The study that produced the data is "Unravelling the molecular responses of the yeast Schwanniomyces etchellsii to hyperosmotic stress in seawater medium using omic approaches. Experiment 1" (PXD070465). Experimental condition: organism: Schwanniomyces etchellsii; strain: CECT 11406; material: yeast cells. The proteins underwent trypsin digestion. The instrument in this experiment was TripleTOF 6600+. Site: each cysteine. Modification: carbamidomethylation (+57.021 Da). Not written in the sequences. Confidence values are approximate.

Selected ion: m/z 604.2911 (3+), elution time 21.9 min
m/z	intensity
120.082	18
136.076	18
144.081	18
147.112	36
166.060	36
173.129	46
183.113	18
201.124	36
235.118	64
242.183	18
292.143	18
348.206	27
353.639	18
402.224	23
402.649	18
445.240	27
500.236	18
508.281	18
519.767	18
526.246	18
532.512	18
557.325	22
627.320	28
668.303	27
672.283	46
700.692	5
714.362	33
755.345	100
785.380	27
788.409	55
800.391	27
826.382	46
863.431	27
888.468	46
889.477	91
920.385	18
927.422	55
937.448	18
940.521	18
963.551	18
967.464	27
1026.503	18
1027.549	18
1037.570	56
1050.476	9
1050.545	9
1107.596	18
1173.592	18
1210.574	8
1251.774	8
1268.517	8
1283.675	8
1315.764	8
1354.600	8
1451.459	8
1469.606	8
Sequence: SPEDVSGLVTASCLM(ox)TK
Reliability: 99%
Runners-up: none
Molecular formula: C74H127N19O29S2
Calculated monoisotopic mass: 1809.8489 Da
Share of listed intensity explained: 29%
Cleavages seen: 8 of 16
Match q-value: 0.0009
Neutral mass: 1809.851 Da
Order not fixed by the main ion series: S1-G7, L14-T16
Marked peaks:
- 147.112: y1+
- 508.281: y4+
- 668.303: y5+
- 755.345: y6+
- 826.382: y7+
- 927.422: y8+
- 1026.503: y9+
- 672.283: b7+
- 785.380: b8+
- 863.431: y8-CH4SO+
- 967.464: b10-H2O+